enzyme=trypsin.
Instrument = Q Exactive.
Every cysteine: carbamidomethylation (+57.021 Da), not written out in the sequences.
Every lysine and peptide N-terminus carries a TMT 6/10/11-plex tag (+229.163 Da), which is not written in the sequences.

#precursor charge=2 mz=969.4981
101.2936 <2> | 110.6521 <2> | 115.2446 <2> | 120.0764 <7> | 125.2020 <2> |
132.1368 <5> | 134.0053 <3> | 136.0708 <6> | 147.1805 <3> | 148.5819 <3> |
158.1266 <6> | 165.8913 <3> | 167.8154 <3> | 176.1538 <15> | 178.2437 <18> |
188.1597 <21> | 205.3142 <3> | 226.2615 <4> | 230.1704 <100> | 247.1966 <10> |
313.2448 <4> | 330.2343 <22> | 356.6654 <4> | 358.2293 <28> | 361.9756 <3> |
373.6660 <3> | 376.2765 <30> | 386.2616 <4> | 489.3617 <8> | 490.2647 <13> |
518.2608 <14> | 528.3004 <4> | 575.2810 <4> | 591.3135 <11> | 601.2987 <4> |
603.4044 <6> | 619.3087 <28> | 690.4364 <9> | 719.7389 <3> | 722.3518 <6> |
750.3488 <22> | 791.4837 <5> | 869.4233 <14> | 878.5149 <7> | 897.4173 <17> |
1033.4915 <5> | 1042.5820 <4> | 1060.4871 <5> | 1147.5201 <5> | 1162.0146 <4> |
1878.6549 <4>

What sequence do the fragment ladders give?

A precursor at m/z 969.4981 with charge 2+ means a neutral mass of 1936.982 Da.

Reading the y ions from the C-terminus, with water plus a proton (19.018) as the start:
y1 376.2765: +357.2587 = K(+229.16)
y2 489.3617: +113.0852 = L/I
y3 603.4044: +114.0427 = N
y4 690.4364: +87.0320 = S
y5 791.4837: +101.0473 = T
y6 878.5149: +87.0312 = S
Spacing between the final y ion and MH+: 1059.47 = a stretch of undetermined residues

b ions in order from the N-terminus, measured from a proton (1.007):
b1 358.2293: +357.2220 = Q with the terminal +229.16
b2 518.2608: +160.0315 = C(+57.02)
b3 619.3087: +101.0479 = T
b4 750.3488: +131.0401 = M
b5 897.4173: +147.0685 = F
b6 1060.4871: +163.0698 = Y
b7 1147.5201: +87.0330 = S

The peptide comes out as QCTMFYSTSNIK, calculated mass 1936.979 Da. The masses do not tell L from I, so that choice is not read from the ladders.

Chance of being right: 0.99
What each peak is: y1 at 376.2765 | y2 at 489.3617 | y3 at 603.4044 | y4 at 690.4364 | y5 at 791.4837 | y6 at 878.5149 | b1 at 358.2293 | b2 at 518.2608 | b3 at 619.3087 | b4 at 750.3488 | b5 at 897.4173 | b6 at 1060.4871 | b7 at 1147.5201 | b3-18 at 601.2987 | a1 at 330.2343 | a2 at 490.2647 | a3 at 591.3135 | a4 at 722.3518 | a5 at 869.4233 | cleaved tag at 230.1704